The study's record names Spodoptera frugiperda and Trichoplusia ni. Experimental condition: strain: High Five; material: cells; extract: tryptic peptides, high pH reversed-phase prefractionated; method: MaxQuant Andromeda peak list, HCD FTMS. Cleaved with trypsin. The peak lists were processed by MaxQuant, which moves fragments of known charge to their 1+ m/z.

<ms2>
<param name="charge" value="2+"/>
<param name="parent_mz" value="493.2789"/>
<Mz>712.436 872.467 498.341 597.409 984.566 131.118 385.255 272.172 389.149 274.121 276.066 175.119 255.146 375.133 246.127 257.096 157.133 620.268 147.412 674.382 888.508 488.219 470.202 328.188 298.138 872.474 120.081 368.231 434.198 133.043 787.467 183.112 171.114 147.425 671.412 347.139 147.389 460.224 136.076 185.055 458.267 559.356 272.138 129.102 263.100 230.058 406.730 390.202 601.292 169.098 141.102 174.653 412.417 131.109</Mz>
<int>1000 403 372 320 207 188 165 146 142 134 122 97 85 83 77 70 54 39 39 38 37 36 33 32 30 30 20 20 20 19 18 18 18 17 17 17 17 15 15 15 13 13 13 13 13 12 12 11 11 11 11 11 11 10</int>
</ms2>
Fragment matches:
| m/z | ion |
|---|---|
| 133.043 | imm(C(cam)) |
| 175.119 | y1 |
| 246.127 | a2 |
| 255.146 | y2-NH3 |
| 272.172 | y2 |
| 274.121 | b2 |
| 276.066 | int C(cam)D |
| 328.188 | int DVI |
| 368.231 | y3-NH3 |
| 375.133 | int C(cam)DV |
| 385.255 | y3 |
| 389.149 | b3 |
| 460.224 | a4 |
| 470.202 | b4-H2O |
| 488.219 | b4 |
| 498.341 | y4 |
| 597.409 | y5 |
| 712.436 | y6 |
| 872.467 | y7 |
Sequence: LC(cam)DVILPR
Probability: 0.99
Mods: carbamidomethylation on C2
Chemical formula: C43H76N12O12S
Monoisotopic mass: 984.5426 Da
Precursor error: +0.6 ppm
Matched intensity: 75%
Bond coverage: 7 of 7
Precursor neutral mass: 984.543 Da